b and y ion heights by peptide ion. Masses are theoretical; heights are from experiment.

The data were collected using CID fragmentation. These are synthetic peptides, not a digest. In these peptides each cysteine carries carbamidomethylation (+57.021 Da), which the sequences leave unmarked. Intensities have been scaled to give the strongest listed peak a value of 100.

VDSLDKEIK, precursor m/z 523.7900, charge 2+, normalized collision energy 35
[147.113,1] y1
[215.103,9] b2
[260.197,56] y2
[302.135,5] b3
[373.226,2] y6++
[389.239,3] y3
[394.195,1] b7++
[415.219,1] b4
[416.742,100] y7++
[474.256,30] y8++
[517.334,21] y4
[530.246,3] b5
[632.361,17] y5
[658.341,8] b6
[745.445,8] y6
[787.383,76] b7
[832.477,29] y7
[900.467,20] b8
[947.504,7] y8

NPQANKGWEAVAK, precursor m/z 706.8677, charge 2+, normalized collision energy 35
[212.103,1] b2
[218.150,10] y2
[317.218,5] y3
[327.172,1] b6++
[340.162,7] b3
[352.192,1] y6++
[355.683,1] b7++
[380.703,1] y7++
[388.255,15] y4
[411.199,8] b4
[448.722,1] b8++
[513.244,5] b9++
[517.298,7] y5
[525.242,6] b5
[537.291,2] y10++
[548.762,19] b10++
[598.296,9] b11++
[601.320,38] y11++
[633.815,4] b12++
[649.846,100] y12++
[653.337,8] b6
[710.358,1] b7
[760.399,40] y7
[888.494,11] y8
[896.437,5] b8
[1002.537,26] y9
[1025.480,12] b9
[1073.574,43] y10
[1096.517,9] b10
[1195.585,20] b11
[1201.632,5] y11
[1266.623,10] b12
[1298.685,1] y12

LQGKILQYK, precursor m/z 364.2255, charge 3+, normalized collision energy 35
[147.113,1] y1
[155.592,1] y2++
[214.137,1] b4++
[219.621,1] y3++
[242.150,12] b2
[270.679,1] b5++
[276.163,1] y4++
[299.171,1] b3
[310.176,2] y2
[327.221,2] b6++
[332.705,2] y5++
[391.250,1] b7++
[396.753,1] y6++
[425.263,100] y7++
[427.266,1] b4
[438.235,3] y3
[472.782,1] b8++
[489.293,25] y8++
[540.350,1] b5
[551.319,4] y4
[653.434,1] b6
[664.403,4] y5
[781.493,1] b7
[792.498,1] y6
[849.519,1] y7
[944.556,1] b8

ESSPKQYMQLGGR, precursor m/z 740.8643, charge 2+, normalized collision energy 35
[217.082,1] b2
[232.140,1] y2
[289.162,7] y3
[304.114,1] b3
[329.164,1] b6++
[331.176,1] y6++
[401.167,1] b4
[402.246,6] y4
[476.216,1] b8++
[529.262,2] b5
[530.305,12] y5
[540.785,10] y9++
[589.311,100] y10++
[625.298,1] b11++
[632.827,31] y11++
[653.808,1] b12++
[657.320,2] b6
[661.345,19] y6
[676.343,46] y12++
[820.384,3] b7
[824.408,43] y7
[951.424,1] b8
[952.467,43] y8
[1079.483,2] b9
[1080.562,5] y9
[1177.615,8] y10
[1192.567,3] b10
[1249.588,1] b11
[1264.647,1] y11
[1306.610,1] b12
[1351.679,1] y12

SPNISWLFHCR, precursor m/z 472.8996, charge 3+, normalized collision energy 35
[168.078,1] y2++
[175.119,12] y1
[185.092,28] b2
[236.608,8] y3++
[299.135,9] b3
[310.142,14] y4++
[335.150,11] y2
[366.684,9] y5++
[412.219,28] b4
[459.724,15] y6++
[499.251,2] b5
[503.240,100] y7++
[541.775,6] b9++
[559.782,79] y8++
[619.277,26] y4
[665.330,22] y10++
[685.330,7] b6
[732.361,11] y5
[798.414,14] b7
[918.440,1] y6
[945.483,1] b8
[1005.472,5] y7

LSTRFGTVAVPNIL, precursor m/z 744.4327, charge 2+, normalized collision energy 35
[245.186,1] y2
[302.171,1] b3
[359.229,1] y3
[382.208,1] b7++
[456.282,59] y4
[458.272,1] b4
[467.261,1] b9++
[516.795,1] b10++
[555.350,9] y5
[565.322,1] b11++
[593.851,1] y11++
[605.341,1] b5
[622.343,4] b12++
[626.387,5] y6
[644.375,2] y12++
[662.362,2] b6
[678.885,31] b13++
[725.456,2] y7
[763.410,1] b7
[826.503,1] y8
[862.478,10] b8
[883.525,1] y9
[933.515,10] b9
[1030.593,1] y10
[1032.584,100] b10
[1129.636,1] b11
[1186.694,1] y11
[1243.679,1] b12
[1356.763,1] b13

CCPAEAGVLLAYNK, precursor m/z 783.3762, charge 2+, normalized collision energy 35
[261.156,3] y2
[321.069,22] b2
[410.750,1] y7++
[418.121,2] b3
[424.219,10] y3
[439.261,1] y8++
[489.158,4] b4
[495.256,16] y4
[539.301,1] y10++
[608.340,13] y5
[618.201,10] b5
[623.346,14] y12++
[689.238,9] b6
[703.361,5] y13++
[721.424,14] y6
[746.260,3] b7
[820.493,4] y7
[845.328,8] b8
[877.514,21] y8
[948.551,25] y9
[958.412,8] b9
[1071.496,12] b10
[1077.594,12] y10
[1142.533,9] b11
[1148.631,4] y11
[1245.684,100] y12
[1305.597,5] b12
[1419.640,2] b13

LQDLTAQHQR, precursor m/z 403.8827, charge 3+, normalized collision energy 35
[152.092,1] y2++
[175.119,1] y1
[220.622,1] y3++
[242.150,13] b2
[284.651,1] y4++
[303.178,1] y2
[320.170,1] y5++
[357.177,2] b3
[370.694,4] y6++
[427.236,6] y7++
[440.236,2] y3
[454.235,1] b8++
[470.261,1] b4
[484.749,100] y8++
[518.265,1] b9++
[548.778,15] y9++
[568.295,1] y4
[571.309,1] b5
[639.332,1] y5
[642.346,1] b6
[740.380,1] y6
[770.404,1] b7
[907.463,1] b8